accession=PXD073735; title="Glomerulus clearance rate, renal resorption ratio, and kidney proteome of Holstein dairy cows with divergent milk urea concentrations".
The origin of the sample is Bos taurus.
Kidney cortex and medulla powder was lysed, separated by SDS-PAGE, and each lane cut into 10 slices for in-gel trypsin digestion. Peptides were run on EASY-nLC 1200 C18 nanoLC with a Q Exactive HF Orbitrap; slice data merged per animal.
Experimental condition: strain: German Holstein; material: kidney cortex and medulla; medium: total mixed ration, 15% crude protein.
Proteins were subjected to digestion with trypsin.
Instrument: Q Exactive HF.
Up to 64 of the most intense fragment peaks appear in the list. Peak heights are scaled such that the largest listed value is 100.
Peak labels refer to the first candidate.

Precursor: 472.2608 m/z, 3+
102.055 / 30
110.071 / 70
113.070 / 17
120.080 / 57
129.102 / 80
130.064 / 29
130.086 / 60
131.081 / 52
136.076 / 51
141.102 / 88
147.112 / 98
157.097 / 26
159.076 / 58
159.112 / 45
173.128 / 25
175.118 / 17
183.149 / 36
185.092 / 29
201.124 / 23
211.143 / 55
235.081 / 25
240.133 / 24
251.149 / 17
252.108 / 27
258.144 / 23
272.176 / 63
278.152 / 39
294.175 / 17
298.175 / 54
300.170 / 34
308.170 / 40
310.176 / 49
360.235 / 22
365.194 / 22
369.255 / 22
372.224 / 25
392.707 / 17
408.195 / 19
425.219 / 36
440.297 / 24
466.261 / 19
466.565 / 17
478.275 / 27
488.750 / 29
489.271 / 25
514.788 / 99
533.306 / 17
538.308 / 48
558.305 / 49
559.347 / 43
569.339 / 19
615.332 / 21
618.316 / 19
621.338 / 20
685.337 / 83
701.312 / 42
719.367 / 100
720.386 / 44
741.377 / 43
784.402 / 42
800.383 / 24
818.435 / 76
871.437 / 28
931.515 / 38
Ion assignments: 175.118 y1 +R, 360.235 y3 +GK, 489.271 y4 +E, 618.316 y5 +E, 719.367 y6 +T, 818.435 y7 +V, 931.515 y8 +L, 466.261 y8²⁺, 514.788 y9²⁺ +P, 558.305 y10²⁺ +S, 300.170 b2 +IW, 272.176 a2, 298.175 internal SPL, 102.055 immonium E
ID: IWSPLVTEEGKR
ID confidence: firm, 99%
Next best: n/a
Molecular formula: C64H103N17O19 | Theoretical neutral mass: 1413.7616 Da | Precursor error: -0.7 ppm | Bonds covered: 9 of 11 | Taxon: Bos taurus
Probably mixed in: ASVM(+15.99)LFMK/2 at m/z 471.74, with 147.112 y1, 159.076 b2, 258.144 b3, 278.152 y2, 425.219 y3, 685.337 y5, 784.402 y6, 871.437 y7